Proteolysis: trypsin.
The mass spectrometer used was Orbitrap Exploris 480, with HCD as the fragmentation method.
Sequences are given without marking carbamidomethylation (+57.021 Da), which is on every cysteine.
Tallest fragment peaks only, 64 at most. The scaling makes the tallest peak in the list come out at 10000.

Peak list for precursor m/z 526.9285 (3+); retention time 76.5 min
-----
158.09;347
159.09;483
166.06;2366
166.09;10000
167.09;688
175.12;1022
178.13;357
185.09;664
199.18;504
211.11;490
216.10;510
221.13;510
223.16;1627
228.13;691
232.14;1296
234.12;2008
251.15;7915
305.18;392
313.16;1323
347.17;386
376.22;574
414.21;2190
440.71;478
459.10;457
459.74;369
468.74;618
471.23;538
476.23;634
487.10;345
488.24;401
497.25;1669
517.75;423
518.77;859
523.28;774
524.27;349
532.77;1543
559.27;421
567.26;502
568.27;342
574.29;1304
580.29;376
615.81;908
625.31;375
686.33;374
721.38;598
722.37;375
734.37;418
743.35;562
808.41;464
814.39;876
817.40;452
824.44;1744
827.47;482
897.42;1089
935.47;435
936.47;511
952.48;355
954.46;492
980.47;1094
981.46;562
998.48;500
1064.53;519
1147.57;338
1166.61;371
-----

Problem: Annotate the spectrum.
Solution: 166.09 -> y1 +F; 313.16 -> y2 +F; 251.15 -> b2 +LH; 414.21 -> b3 +Y; 721.38 -> b6 +IGH; 808.41 -> b7 +S; 936.47 -> b8 +Q; 468.74 -> b8 2+; 497.25 -> b9 2+ +G; 1064.53 -> b10 +A; 532.77 -> b10 2+; 568.27 -> y5-H2O; 459.74 -> b8-H2O 2+; 488.24 -> b9-H2O 2+; 1147.57 -> b11-H2O; 574.29 -> b11-H2O 2+; 223.16 -> a2; 216.10 -> internal SQ; 471.23 -> internal HYIG

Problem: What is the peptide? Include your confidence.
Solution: LHYIGHSQGATTFF 0.99

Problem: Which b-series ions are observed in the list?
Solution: b2, b3, b6, b7, b8, b9 and b10.